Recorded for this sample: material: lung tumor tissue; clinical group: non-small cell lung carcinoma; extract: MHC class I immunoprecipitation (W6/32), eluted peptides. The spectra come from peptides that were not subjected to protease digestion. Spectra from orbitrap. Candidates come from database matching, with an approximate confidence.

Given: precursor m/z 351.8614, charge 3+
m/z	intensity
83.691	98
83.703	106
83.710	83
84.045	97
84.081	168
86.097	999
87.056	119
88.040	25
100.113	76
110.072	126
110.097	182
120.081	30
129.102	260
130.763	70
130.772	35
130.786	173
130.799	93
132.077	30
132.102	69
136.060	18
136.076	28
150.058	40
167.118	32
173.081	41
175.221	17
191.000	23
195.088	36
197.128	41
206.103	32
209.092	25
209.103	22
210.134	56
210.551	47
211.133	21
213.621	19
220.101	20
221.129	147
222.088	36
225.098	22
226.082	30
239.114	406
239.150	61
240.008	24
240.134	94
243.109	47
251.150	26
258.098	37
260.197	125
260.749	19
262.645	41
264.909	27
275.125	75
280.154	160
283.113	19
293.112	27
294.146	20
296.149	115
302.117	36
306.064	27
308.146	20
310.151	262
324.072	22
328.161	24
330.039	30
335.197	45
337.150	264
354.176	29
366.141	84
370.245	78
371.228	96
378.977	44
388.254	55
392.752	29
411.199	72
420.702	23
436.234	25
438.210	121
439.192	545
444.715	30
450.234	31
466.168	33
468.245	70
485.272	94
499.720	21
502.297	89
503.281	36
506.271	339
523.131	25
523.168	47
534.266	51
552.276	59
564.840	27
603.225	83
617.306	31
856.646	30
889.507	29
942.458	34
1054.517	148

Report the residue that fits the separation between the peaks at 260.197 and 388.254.
The residue matching the gap of 128.057 is glutamine (Q), residue mass 128.059.

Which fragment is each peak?
mz,ion
132.102,y1
260.197,y2
388.254,y3
502.297,y4
239.114,b2
310.151,b3
439.192,b4
220.101,b4(2+)
552.276,b5
370.245,y3-18
371.228,y3-17
485.272,y4-17
468.245,y8-17(2+)
534.266,b5-18
411.199,a4
84.045,Imm-E-18
84.081,Imm-K-17
86.097,Imm-L/I
87.056,Imm-N
110.072,Imm-H

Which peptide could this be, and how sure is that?
THAEINQKL, near certain, 99%

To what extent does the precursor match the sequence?
We calculate m/z 351.8611, so the error is +0.9 ppm.

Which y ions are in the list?
y1, y2, y3 and y4.

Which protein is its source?
Constitutive coactivator of peroxisome proliferator-activated receptor gamma (FAM120B, Q96EK7), residues 524 to 532.

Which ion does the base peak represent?
Ion Imm-L/I is the peak at m/z 86.097: the immonium ion of leucine or isoleucine.